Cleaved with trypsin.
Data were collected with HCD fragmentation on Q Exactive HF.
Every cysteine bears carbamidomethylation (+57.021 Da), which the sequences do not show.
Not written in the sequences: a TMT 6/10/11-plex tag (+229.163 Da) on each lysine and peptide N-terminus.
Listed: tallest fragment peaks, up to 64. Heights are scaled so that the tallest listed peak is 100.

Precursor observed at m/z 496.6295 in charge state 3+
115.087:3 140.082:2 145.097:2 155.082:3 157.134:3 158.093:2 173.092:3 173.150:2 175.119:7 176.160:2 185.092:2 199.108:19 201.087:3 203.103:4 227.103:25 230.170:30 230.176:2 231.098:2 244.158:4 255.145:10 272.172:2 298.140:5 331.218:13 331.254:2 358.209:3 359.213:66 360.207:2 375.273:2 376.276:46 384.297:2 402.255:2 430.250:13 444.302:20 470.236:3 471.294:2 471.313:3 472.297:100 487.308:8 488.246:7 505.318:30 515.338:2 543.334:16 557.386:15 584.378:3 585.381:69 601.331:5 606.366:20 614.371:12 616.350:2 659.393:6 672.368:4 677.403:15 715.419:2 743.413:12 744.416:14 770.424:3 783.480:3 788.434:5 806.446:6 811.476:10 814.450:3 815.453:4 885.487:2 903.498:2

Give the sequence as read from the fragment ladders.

Precursor neutral mass is 1486.867 Da (m/z 496.6295, charge state 3+).

Here is the y series, read from the C-terminus and starting from water plus a proton (19.018):
y1 376.276: +357.258 = K(+229.16)
y2 505.318: +129.042 = E
y3 606.366: +101.048 = T
y4 677.403: +71.037 = A
y5 806.446: +129.043 = E
y6 903.498: +97.052 = P
From the final y ion to the whole peptide (MH+): 584.38 = residues not identified by this step

Reading from the N-terminal end, the b series starts at a proton (1.007):
b1 359.213: +358.206 = E with the terminal +229.16
b2 472.297: +113.084 = L/I
b3 585.381: +113.084 = L/I
b5 811.476: +226.095 = a gap, perhaps E + P

Calculated mass 1486.865 Da; matched peptide ELIPEATEK. Telling L from I takes more than these masses.

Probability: 0.99
Matched peaks:
ion	m/z
y1	376.276
y2	505.318
y3	606.366
y4	677.403
y5	806.446
y6	903.498
b1	359.213
b2	472.297
b3	585.381
b5	811.476
y2-18	487.308
y2-18^2	244.158
y4-18	659.393
y5-18	788.434
y6-18	885.487
a1	331.218
a2	444.302
a3	557.386
a5	783.480
internal AT-28	145.097
internal AT-18	155.082
internal AT	173.092
internal PE-28	199.108
internal EA	201.087
internal TE-28	203.103
internal PE	227.103
internal TE	231.098
internal PEA	298.140
whole tag	230.170